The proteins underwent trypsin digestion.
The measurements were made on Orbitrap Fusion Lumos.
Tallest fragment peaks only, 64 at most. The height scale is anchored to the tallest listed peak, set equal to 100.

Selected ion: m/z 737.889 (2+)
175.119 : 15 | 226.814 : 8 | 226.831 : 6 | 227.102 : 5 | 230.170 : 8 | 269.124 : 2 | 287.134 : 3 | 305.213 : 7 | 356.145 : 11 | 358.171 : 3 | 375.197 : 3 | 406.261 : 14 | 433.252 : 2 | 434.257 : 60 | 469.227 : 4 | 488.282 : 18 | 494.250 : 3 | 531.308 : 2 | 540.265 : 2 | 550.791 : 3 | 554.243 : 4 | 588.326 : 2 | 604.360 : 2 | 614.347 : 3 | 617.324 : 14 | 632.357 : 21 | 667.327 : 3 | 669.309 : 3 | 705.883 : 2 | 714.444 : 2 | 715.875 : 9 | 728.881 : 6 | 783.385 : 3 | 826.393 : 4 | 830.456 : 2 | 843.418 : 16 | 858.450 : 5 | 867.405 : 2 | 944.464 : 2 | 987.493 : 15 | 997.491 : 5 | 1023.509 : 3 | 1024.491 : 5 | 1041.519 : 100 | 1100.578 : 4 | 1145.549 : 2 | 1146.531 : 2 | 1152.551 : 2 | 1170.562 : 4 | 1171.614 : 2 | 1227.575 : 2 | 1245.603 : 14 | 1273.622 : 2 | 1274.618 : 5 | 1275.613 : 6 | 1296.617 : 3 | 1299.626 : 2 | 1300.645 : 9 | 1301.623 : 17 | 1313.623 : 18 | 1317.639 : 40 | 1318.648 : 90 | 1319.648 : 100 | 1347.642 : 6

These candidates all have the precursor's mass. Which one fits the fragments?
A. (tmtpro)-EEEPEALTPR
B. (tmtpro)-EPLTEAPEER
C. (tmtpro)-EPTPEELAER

C = (tmtpro)-EPTPEELAER.

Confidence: 0.99
Annotation: 175.119: y1+ | 375.197: y3+ | 488.282: y4+ | 617.324: y5+ | 843.418: y7+ | 944.464: y8+ | 1041.519: y9+ | 434.257: b1+ | 531.308: b2+ | 632.357: b3+ | 858.450: b5+ | 987.493: b6+ | 1100.578: b7+ | 1171.614: b8+ | 1300.645: b9+ | 287.134: y2-NH3+ | 358.171: y3-NH3+ | 826.393: y7-NH3+ | 1023.509: y9-H2O+ | 1024.491: y9-NH3+ | 614.347: b3-H2O+ | 406.261: a1+ | 604.360: a3+ | 830.456: a5+ | 728.881: precursor-H2O++ | 227.102: internal PE | 356.145: internal PEE | 469.227: internal PEEL | 540.265: internal PEELA | 554.243: internal PTPEE | 667.327: internal PTPEEL | 669.309: internal PEELAE | 305.213: whole tag